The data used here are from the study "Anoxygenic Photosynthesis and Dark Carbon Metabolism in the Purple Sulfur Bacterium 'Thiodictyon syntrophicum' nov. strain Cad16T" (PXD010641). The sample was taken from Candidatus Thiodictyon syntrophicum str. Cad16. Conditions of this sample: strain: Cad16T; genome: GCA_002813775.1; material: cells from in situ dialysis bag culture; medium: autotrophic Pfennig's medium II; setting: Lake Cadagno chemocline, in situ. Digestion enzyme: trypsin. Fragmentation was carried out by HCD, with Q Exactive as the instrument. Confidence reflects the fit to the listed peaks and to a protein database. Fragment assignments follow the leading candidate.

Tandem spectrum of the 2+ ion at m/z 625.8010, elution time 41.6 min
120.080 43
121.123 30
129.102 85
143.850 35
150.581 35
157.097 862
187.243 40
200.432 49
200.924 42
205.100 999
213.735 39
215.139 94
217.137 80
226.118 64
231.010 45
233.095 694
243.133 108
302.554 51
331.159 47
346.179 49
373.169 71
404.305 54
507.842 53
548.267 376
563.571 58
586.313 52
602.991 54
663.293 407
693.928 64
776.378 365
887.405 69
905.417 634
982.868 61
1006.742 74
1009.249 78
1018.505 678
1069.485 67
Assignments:
  548.267 y5
  663.293 y6
  776.378 y7
  905.417 y8
  1018.505 y9
  233.095 b2
  346.179 b3
  129.102 y1-H2O
  373.169 y3-NH3
  887.405 y8-H2O
  205.100 a2
  215.139 internal-IE-CO
  243.133 internal-IE
Shortlist: {"TMIELDGTENK": "high"}
Theoretical neutral mass: 1249.5860 Da | Matched intensity: 69% | Backbone bonds with an ion: 5 of 10 | Organism: Candidatus Thiodictyon | Observed mass: 1249.587 Da